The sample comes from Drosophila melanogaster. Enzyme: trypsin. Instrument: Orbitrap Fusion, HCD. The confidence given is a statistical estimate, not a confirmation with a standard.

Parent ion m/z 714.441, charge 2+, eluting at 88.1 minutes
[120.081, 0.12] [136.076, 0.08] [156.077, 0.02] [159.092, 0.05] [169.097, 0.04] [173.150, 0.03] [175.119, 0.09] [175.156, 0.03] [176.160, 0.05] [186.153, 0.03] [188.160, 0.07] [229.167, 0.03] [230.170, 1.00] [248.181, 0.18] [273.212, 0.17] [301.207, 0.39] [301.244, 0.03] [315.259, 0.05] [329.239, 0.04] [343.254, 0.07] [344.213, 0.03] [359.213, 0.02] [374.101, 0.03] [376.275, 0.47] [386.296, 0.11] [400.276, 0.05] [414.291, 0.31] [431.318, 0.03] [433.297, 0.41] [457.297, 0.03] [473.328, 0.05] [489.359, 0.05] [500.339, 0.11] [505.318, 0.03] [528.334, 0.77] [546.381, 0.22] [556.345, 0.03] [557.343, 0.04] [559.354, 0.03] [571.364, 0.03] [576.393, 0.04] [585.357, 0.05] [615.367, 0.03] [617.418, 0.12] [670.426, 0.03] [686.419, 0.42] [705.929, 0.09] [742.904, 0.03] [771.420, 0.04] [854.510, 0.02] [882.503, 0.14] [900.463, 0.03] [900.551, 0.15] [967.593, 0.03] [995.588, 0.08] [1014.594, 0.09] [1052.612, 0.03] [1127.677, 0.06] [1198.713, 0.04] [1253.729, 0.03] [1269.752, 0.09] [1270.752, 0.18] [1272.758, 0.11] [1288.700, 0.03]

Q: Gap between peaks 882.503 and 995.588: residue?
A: The gap comes to 113.085. The residue that fits is leucine or isoleucine (L/I), residue mass 113.084.

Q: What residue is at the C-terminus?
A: Lysine, i.e. K.

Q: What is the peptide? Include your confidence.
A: (tmt)-ALNWPAIGK(tmt)
ID confidence: 0.99

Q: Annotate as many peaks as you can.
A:
imm(W): 159.092
internal-PA: 169.097
tag ion: 230.170
a1: 273.212
b1: 301.207
y1: 376.275
a2: 386.296
b2: 414.291
y2: 433.297
a3: 500.339
b3: 528.334
y3: 546.381
y4: 617.418
precursor-NH3++: 705.929
a6: 854.510
b6: 882.503
y6: 900.551
a7: 967.593
b7: 995.588
y7: 1014.594
b8: 1052.612
y8: 1127.677

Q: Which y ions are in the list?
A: y1, y2, y3, y4, y6, y7 and y8.

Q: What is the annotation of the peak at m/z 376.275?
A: The annotation at m/z 376.275 is y1, which stands for the last residue (K), charge 1+.

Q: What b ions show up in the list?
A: b1, b2, b3, b6, b7 and b8.

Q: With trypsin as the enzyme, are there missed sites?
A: Zero missed sites.